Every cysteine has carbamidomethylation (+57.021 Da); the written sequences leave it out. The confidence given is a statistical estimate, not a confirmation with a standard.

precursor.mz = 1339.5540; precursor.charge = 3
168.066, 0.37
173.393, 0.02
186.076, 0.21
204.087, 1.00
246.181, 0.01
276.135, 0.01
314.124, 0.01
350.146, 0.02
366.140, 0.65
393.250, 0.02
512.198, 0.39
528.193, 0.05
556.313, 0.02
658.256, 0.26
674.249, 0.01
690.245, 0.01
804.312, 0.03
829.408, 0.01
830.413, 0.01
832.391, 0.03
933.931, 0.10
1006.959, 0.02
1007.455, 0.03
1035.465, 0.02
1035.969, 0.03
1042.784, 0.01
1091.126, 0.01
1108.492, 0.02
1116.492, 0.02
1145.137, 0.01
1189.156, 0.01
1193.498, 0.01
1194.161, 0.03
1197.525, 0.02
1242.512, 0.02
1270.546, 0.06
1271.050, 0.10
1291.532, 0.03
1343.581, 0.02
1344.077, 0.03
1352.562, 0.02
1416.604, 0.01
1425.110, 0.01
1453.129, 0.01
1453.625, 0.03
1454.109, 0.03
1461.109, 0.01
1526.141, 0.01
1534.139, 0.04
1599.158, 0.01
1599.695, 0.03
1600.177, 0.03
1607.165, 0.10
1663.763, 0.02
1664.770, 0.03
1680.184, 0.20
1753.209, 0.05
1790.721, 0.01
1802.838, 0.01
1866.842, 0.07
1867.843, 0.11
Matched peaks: 246.181 y2; 393.250 y3; 556.313 y4; 829.408 y7; 168.066 HexNAc-2H2O oxonium; 186.076 HexNAc-H2O oxonium; 204.087 HexNAc oxonium; 366.140 HexHexNAc oxonium; 528.193 Hex2HexNAc oxonium; 832.391 Y0^2; 933.931 Y1^2; 1035.465 Y2^2; 1116.492 Y3^2; 1197.525 Y4^2; 1663.763 Y0; 1866.842 Y1; 276.135 internal-FQ; 830.413 y7 isotope; 1035.969 Y2^2 isotope; 1664.770 Y0 isotope; 1867.843 Y1 isotope
Candidates:
* LAFQNM(ox)NGSEYFVK plus an N-glycan near 2353 Da; its composition is open, probability 0.90
Neutral mass: 4015.640 Da

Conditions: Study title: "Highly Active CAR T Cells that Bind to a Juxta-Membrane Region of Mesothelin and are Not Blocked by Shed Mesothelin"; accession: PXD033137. Biological source: Homo sapiens. The sample: extract: anti-MSLN affinity-purified shed MSLN, trypsin digest; fraction: fraction 4. Cleavage enzyme: trypsin. Instrument = Orbitrap Fusion.